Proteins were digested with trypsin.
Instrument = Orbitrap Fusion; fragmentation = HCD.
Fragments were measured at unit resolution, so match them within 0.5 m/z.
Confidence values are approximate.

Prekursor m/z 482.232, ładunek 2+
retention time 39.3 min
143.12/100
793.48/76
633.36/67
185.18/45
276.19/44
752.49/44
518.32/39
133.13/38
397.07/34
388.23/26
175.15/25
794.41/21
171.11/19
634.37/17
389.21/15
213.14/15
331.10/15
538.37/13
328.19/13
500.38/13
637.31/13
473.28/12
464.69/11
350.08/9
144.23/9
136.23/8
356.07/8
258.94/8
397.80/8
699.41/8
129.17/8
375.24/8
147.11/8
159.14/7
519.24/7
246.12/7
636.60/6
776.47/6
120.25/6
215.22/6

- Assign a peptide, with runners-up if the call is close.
  GLC[+57.0215]DELTR (99%)

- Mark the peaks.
  175.15  y1
276.19  y2
518.32  y4
633.36  y5
793.48  y6
397.07  y6++
171.11  b2
331.10  b3
500.38  y4-H2O
776.47  y6-NH3
388.23  y6-H2O++
143.12  a2
473.28  precursor-H2O++
519.24  y4 iso1
634.37  y5 iso1
794.41  y6 iso1